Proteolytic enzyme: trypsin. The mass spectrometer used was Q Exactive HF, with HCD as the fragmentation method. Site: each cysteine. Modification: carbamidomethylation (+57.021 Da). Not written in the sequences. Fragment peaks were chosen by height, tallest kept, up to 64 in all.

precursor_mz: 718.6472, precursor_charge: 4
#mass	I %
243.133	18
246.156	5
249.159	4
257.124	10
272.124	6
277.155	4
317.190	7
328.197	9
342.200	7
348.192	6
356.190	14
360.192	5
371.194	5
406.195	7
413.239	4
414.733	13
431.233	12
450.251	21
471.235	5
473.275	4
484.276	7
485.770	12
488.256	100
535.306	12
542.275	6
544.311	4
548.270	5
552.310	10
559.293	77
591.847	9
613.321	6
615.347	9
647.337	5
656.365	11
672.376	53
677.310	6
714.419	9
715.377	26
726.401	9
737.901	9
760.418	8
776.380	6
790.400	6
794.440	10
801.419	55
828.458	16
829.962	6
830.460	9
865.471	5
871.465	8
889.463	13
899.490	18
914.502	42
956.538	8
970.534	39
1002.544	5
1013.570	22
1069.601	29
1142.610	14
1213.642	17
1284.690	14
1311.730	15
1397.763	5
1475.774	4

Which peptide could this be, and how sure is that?
VGAGAPVYLAAVLEYLAAEVLELAGNAAR - 0.99

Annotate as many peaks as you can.
ion	m/z
LE internal	243.13
y2	246.16
YL-CO internal	249.16
NAA internal	257.12
AAE internal	272.12
YL internal	277.16
y3	317.19
a5	328.20
VLE internal	342.20
YLA internal	348.19
b5	356.19
PVY internal	360.19
AAEV internal	371.19
LEY internal	406.20
AVLE internal	413.24
y4	431.23
y5-NH3	471.24
PVYL internal	473.28
y5	488.26
y6-NH3	542.28
PVYLA internal	544.31
b7	552.31
y6	559.29
PVYLAA internal	615.35
y7	672.38
b8	715.38
y8	801.42
b9	828.46
b10	899.49
y9	914.50
b11	970.53
y10	1013.57
b12	1069.60
y11	1142.61
y12	1213.64
y13	1284.69
b14	1311.73
y14	1397.76

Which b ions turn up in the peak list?
b5, b7, b8, b9, b10, b11, b12 and b14.

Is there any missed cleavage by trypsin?
No, none.